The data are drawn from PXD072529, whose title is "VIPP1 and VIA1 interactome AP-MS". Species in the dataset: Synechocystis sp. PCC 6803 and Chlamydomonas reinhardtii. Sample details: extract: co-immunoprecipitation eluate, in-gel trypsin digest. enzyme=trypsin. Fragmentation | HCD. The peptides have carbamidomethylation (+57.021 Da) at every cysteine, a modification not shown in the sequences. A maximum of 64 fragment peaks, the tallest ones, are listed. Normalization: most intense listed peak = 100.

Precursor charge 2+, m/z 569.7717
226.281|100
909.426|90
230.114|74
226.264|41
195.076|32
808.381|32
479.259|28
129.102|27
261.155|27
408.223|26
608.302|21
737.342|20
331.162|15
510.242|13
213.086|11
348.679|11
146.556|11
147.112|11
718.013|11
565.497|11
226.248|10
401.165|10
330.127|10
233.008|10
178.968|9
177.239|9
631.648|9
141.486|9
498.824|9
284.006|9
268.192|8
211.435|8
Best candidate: TQTAEEAFNK [almost certain, 99%]
Modifications: none
Formula: C48H75N13O19
Precursor error: -1.2 ppm
Bonds covered: 8 of 9
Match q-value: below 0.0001
Explained peaks:
226.281|100 (unassigned)
909.426|90 (y8)
230.114|74 (b2)
226.264|41 (unassigned)
195.076|32 (unassigned)
808.381|32 (y7)
479.259|28 (y4)
129.102|27 (y1-H2O)
261.155|27 (y2)
408.223|26 (y3)
608.302|21 (y5)
737.342|20 (y6)
331.162|15 (b3)
510.242|13 (y9-H2O++)
213.086|11 (b2-NH3)
348.679|11 (unassigned)
146.556|11 (unassigned)
147.112|11 (y1)
718.013|11 (unassigned)
565.497|11 (unassigned)
226.248|10 (unassigned)
401.165|10 (int AEEA)
330.127|10 (int AEE)
233.008|10 (unassigned)
178.968|9 (unassigned)
177.239|9 (unassigned)
631.648|9 (unassigned)
141.486|9 (unassigned)
498.824|9 (unassigned)
284.006|9 (unassigned)
268.192|8 (unassigned)
211.435|8 (unassigned)